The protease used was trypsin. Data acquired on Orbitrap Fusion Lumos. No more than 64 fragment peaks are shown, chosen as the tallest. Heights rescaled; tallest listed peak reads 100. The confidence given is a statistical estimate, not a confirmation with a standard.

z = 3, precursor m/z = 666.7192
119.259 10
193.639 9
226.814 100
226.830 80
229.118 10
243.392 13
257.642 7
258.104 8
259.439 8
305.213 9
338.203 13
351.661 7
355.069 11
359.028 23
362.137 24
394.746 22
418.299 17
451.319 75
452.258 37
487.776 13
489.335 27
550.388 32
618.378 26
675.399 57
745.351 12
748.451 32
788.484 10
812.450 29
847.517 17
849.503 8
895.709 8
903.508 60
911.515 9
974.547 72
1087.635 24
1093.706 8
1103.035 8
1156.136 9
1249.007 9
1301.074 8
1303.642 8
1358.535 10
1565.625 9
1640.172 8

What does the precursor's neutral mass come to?
Take the m/z, subtract 1.00728, multiply what remains by 3, and you get 1997.136 Da.

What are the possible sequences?
[+304.2071]-LAEGLDALVM[+15.9949]DVK[+304.2071]
Posterior probability: 99%

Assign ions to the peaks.
LD internal (229.118) | whole tag (305.213) | VM[+15.9949]D internal (362.137) | b1 (418.299) | y1 (451.319) | b2 (489.335) | y2 (550.388) | b3 (618.378) | b4 (675.399) | y4-CH4SO (748.451) | b5 (788.484) | y4 (812.450) | y5-CH4SO (847.517) | b6 (903.508) | y5 (911.515) | b7 (974.547) | b8 (1087.635)

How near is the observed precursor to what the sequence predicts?
The calculated value is m/z 666.7194, and the resulting error is -0.3 ppm.

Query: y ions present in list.
y1, y2, y4 and y5.